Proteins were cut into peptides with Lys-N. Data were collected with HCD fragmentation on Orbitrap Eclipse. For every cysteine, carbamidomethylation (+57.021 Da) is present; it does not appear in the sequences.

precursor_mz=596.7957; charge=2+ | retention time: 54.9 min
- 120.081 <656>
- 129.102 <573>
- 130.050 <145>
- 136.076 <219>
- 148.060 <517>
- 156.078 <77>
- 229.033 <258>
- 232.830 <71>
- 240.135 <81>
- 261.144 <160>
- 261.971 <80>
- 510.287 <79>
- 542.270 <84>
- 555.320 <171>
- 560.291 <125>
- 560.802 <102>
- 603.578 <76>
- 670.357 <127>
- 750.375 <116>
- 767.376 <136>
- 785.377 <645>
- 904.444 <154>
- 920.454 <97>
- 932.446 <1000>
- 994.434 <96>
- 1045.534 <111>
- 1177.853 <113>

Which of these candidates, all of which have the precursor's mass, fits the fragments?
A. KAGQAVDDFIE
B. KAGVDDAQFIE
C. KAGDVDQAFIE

A

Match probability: 99%
Labelled peaks: 932.446 b9; 120.081 F immonium; 785.377 b8; 148.060 y1; 555.320 b6; 261.144 y2; 130.050 y1-H2O; 767.376 b8-H2O; 670.357 b7; 1045.534 b10; 240.135 b3-NH3